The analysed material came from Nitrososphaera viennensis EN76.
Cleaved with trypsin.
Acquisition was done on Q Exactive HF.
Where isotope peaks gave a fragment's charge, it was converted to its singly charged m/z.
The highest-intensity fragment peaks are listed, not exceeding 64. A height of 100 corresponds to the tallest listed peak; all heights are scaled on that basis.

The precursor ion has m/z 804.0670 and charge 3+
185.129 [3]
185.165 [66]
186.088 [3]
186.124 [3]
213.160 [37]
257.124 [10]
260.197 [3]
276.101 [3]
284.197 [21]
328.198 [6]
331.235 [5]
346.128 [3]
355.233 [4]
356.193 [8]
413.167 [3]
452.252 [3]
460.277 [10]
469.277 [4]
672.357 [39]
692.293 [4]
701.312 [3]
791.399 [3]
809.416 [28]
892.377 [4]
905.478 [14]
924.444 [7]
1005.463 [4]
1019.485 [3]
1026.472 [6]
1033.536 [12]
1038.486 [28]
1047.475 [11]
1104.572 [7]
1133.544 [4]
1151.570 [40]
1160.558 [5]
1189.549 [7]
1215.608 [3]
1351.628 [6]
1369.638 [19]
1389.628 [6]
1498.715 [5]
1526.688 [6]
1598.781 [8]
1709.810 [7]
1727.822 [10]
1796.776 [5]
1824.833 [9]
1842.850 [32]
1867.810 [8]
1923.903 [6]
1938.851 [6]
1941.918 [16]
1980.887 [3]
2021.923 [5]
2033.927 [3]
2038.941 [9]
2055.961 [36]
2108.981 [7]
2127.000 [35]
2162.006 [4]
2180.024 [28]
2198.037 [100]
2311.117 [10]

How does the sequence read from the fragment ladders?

The 3+ precursor ion, m/z 804.0670, has neutral mass 2409.179 Da.

y ladder as read from the C-terminus, with water plus a proton (19.018) as the base:
y2 260.197: +241.179 = possibly K + L/I (order not shown)
y3 331.235: +71.038 = A
y4 460.277: +129.042 = E
y6 672.357: +212.080 = possibly D + P (order not shown)
y7 809.416: +137.059 = H
y8 924.444: +115.028 = D
y9 1038.486: +114.042 = N
y10 1151.570: +113.084 = L/I
y 1369.638: +218.068 = possibly A + M(+15.99), or M + S (order not shown)
y 1598.781: +229.143 = possibly K + T (order not shown)
y 1727.822: +129.041 = E
y 1842.850: +115.028 = D
y 1941.918: +99.068 = V
y 2055.961: +114.043 = N
y 2127.000: +71.039 = A
y 2198.037: +71.037 = A
y 2311.117: +113.080 = L/I
MH+ exceeds the last y ion by 99.07, corresponding to V

b-ion ladder, read starting at the N-terminus, from a single proton (1.007):
b2 213.160: +212.153 = possibly L/I + V (order not shown)
b3 284.197: +71.037 = A
b4 355.233: +71.036 = A
b5 469.277: +114.044 = N

From these steps alone: VLAANVDE[229.143][218.068]LNDH[212.080]EA[241.179]. Leu and Ile weigh the same, so both are written L.

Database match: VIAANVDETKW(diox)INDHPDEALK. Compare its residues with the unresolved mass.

229.143: TK, 229.143 by calculation
218.068: W(diox), 218.069 by calculation
212.080: PD, 212.080 by calculation
241.179: LK, 241.179 by calculation
Whole peptide: calculated 2409.181 Da, measured 2409.179.

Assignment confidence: 90%
Peaks accounted for:
- 185.13: int. IA
- 185.17: a2+
- 186.09: int. AN
- 213.16: b2+
- 257.12: int. AAN
- 260.20: y2+
- 284.20: b3+
- 331.24: y3+
- 355.23: b4+
- 356.19: int. AANV
- 413.17: int. PDEA
- 452.25: b5-NH3+
- 460.28: y4+
- 469.28: b5+
- 672.36: y6+
- 791.40: y7-H2O+
- 809.42: y7+
- 924.44: y8+
- 1019.49: y17-H2O++
- 1038.49: y9+
- 1151.57: y10+
- 1351.63: y11-H2O+
- 1369.64: y11+
- 1598.78: y13+
- 1709.81: y14-H2O+
- 1727.82: y14+
- 1824.83: y15-H2O+
- 1842.85: y15+
- 1923.90: y16-H2O+
- 1941.92: y16+
- 2038.94: y17-NH3+
- 2055.96: y17+
- 2108.98: y18-H2O+
- 2127.00: y18+
- 2180.02: y19-H2O+
- 2198.04: y19+
- 2311.12: y20+